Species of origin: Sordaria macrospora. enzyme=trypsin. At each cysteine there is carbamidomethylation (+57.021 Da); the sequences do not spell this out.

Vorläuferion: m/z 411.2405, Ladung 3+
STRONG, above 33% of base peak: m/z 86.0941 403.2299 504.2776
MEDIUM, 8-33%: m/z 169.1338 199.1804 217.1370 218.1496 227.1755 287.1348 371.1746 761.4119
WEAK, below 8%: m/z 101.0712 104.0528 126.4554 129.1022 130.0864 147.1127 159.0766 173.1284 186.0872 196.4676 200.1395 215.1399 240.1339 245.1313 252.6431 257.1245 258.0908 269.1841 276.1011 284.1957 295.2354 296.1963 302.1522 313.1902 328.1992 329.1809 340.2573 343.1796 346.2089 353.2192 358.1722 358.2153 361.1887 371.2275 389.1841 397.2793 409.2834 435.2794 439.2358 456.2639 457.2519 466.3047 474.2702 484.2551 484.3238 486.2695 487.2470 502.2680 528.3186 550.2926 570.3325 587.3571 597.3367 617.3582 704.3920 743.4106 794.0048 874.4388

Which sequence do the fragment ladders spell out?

Since the precursor at m/z 411.2405 has charge 3+, its neutral mass is 1230.700 Da.

y ladder as read from the C-terminus, with water plus a proton (19.018) as the base:
y1 147.1127: +128.0949 = K
y2 218.1496: +71.0369 = A
y3 346.2089: +128.0593 = Q
y4 403.2299: +57.0210 = G
y5 504.2776: +101.0477 = T
y6 617.3582: +113.0806 = L/I
y7 704.3920: +87.0338 = S
y8 761.4119: +57.0199 = G
Beyond the last y ion, up to the whole peptide (MH+): 470.30 = a gap that this step does not resolve

b ions in order from the N-terminus, measured from a proton (1.007):
b2 227.1755: +226.1682 = tentatively L/I + L/I
b3 340.2573: +113.0818 = L/I
b5 528.3186: +188.0613 = tentatively G + M, or S + T, order unknown

The complement of y 761.4119 lies 131.05 from b 340.2573: M

Sequence with mass gaps: (226.1682 Da)LMGSLTGQAK. Each L may be isoleucine.

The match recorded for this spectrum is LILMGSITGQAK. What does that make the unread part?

226.1682 Da is LI, whose residues add up to 226.168.
The peptide's calculated mass is 1230.701 Da.

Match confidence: firm
Peak identities:
  147.11 y1
  218.15 y2
  346.21 y3
  403.23 y4
  504.28 y5
  252.64 y5(2+)
  617.36 y6
  704.39 y7
  761.41 y8
  227.18 b2
  340.26 b3
  528.32 b5
  129.10 y1-18
  130.09 y1-17
  200.14 y2-18
  328.20 y3-18
  329.18 y3-17
  486.27 y5-18
  487.25 y5-17
  743.41 y8-18
  874.44 y9-18
  597.34 b6-18
  199.18 a2
  159.08 internal TG
  186.09 internal GQ
  215.14 internal IT
  217.14 internal LM-28
  245.13 internal LM
  257.12 internal GQA
  258.09 internal MGS-18
  276.10 internal MGS
  287.13 internal TGQ
  302.15 internal LMG
  358.17 internal TGQA
  358.22 internal ILM
  389.18 internal LMGS
  86.09 L/I immonium
  101.07 Q immonium
  104.05 M immonium